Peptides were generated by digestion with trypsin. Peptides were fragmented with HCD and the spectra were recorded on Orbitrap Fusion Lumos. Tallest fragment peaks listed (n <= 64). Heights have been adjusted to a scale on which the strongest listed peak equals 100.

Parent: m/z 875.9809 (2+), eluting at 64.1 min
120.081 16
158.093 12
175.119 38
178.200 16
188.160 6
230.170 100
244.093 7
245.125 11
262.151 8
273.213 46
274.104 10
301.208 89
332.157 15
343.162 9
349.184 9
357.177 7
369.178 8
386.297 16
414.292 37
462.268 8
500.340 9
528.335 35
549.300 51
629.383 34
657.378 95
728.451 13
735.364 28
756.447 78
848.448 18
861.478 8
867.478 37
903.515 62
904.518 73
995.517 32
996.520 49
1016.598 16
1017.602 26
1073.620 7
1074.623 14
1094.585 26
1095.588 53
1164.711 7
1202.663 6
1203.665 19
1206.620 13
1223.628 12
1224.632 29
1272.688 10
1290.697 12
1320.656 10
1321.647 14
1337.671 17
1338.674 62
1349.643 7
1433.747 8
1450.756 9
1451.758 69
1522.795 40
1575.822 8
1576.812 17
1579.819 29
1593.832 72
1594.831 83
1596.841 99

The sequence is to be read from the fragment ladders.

The precursor has m/z 875.9809 and charge 2+, which gives a neutral mass of 1749.947 Da.

y ions, from the C-terminus, starting at water plus a proton (19.018):
y1 175.119: +156.101 = R
y2 262.151: +87.032 = S
y3 349.184: +87.033 = S
y4 462.268: +113.084 = L/I
y5 549.300: +87.032 = S
y ion 735.364: +186.064 = a gap consistent with W, or A + D, or E + G
y ion 848.448: +113.084 = L/I
y ion 995.517: +147.069 = F
y ion 1094.585: +99.068 = V
y ion 1223.628: +129.043 = E
y ion 1337.671: +114.043 = N
y ion 1450.756: +113.085 = L/I
Gap between the last y ion and the whole peptide (MH+): 300.20 = A with the terminal +229.16

b ions in order from the N-terminus, measured from a proton (1.007):
b1 301.208: +300.201 = A with the terminal +229.16
b2 414.292: +113.084 = L/I
b3 528.335: +114.043 = N
b4 657.378: +129.043 = E
b5 756.447: +99.069 = V
b6 903.515: +147.068 = F
b7 1016.598: +113.083 = L/I
b8 1073.620: +57.022 = G
b9 1202.663: +129.043 = E

Calculated mass 1749.946 Da; matched peptide (tmt)-ALNEVFIGESLSSR. The steps do not tell L from I, so the letters chosen there are not shown by the ladders.

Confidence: very high
Peak assignments: 230.170 = cleaved tag, 657.378 = b4, 301.208 = b1, 756.447 = b5, 903.515 = b6, 549.300 = y5, 273.213 = a1, 175.119 = y1, 414.292 = b2, 528.335 = b3, 629.383 = a4, 995.517 = y9, 735.364 = y7, 1094.585 = y10, 848.448 = y8, 1337.671 = y12, 1016.598 = b7, 120.081 = imm F, 386.297 = a2, 332.157 = y3-NH3, 728.451 = a5, 1223.628 = y11, 158.093 = y1-NH3, 245.125 = y2-NH3, 1320.656 = y12-NH3, 274.104 = int. GES, 349.184 = y3, 1450.756 = y13, 500.340 = a3, 343.162 = int. NEV, 462.268 = y4, 262.151 = y2, 357.177 = int. LNE, 1073.620 = b8, 244.093 = int. NE, 1202.663 = b9